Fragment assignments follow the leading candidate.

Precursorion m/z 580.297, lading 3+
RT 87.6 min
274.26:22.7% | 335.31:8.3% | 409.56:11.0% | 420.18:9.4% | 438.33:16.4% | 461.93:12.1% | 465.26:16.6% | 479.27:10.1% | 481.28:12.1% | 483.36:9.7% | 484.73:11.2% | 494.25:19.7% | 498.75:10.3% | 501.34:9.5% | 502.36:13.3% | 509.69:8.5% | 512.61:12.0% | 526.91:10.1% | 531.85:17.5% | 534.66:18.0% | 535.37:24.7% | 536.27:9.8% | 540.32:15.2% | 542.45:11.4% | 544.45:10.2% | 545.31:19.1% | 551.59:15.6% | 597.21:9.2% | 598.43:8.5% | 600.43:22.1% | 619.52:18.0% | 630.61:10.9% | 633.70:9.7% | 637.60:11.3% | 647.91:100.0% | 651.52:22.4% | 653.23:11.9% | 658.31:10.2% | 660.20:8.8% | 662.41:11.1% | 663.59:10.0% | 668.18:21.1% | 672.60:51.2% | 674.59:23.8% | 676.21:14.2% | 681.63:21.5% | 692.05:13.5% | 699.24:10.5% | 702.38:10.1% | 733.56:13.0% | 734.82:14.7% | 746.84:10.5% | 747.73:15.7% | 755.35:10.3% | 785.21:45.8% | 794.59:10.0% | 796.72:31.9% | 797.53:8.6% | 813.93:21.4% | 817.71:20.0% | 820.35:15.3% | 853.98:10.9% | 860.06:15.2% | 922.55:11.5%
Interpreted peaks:
274.26 → y2
692.05 → y12 2+
785.21 → y14 2+
922.55 → b9
619.52 → b12 2+
733.56 → b14 2+
461.93 → b9 2+ or y12 3+
502.36 → y4 or y9 2+
Interpretation: LGDAIEHGEPFAIDVR (prob. 90%)
Modifications: none | Formula: C77H119N21O25 | Matched intensity: 14% | Bonds covered: 5 of 15 | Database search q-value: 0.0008 | From protein: GAF domain-containing protein (FQA18_13330, A0A558G8U6) | Protein positions: 77-92 | Neutral mass: 1737.869 Da | Residues whose order the peaks leave open: L1-G2, D3-A4, I5-E9, P10-A12, I13-D14, V15-R16

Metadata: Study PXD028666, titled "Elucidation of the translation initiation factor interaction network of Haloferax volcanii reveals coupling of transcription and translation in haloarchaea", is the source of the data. The sample derives from Haloferax volcanii. Sample conditions: material: cytoplasmic extract, nickel affinity eluate; extract: His6-tag co-affinity isolation, tryptic digest. The protease used was trypsin. The measurements used LTQ Orbitrap Velos as the mass spectrometer and CID for fragmentation. Fragments were measured at unit resolution, so match them within 0.5 m/z.